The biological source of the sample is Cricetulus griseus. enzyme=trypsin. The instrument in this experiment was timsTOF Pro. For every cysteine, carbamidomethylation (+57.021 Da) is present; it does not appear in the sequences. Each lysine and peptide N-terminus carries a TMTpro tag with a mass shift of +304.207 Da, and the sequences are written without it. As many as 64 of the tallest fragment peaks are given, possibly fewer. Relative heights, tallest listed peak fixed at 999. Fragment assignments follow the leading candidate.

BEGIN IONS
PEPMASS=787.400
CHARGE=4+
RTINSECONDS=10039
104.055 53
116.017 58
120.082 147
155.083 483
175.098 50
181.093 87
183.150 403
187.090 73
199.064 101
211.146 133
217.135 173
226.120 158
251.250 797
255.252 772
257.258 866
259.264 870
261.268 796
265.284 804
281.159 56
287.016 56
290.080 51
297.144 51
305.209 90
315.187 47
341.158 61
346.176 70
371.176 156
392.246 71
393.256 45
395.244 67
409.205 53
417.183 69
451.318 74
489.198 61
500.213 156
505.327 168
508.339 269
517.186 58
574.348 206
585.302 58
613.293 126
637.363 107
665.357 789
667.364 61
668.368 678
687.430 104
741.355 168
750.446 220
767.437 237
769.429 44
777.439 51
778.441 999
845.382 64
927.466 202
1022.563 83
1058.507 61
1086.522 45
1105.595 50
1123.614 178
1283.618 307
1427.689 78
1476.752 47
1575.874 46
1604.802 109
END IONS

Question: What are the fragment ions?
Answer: 451.318 -> y1+, 508.339 -> y2+, 668.368 -> y3+, 767.437 -> y4+, 927.466 -> y5+, 1058.507 -> y6+, 1283.618 -> y9+, 392.246 -> b1+, 505.327 -> b2+, 665.357 -> b3+, 778.441 -> b4+, 1022.563 -> b6+, 1123.614 -> b7+, 1105.595 -> b7-H2O+, 1604.802 -> b11-H2O+, 637.363 -> a3+, 750.446 -> a4+, 346.176 -> internal-PFT, 371.176 -> internal-CIP, 500.213 -> internal-PLCE, 517.186 -> internal-PGAMC, 741.355 -> internal-PLCELQ, 120.082 -> imm(F)

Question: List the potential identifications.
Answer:
#1 SLCIPFTPLCELQPGAMCVCGK [high]

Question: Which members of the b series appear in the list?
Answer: b1, b2, b3, b4, b6 and b7.

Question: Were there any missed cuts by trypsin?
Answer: No.

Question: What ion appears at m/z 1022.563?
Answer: The peak at m/z 1022.563 is assigned to b6+, which represents the first 6 residues (SLCIPF), charge 1+.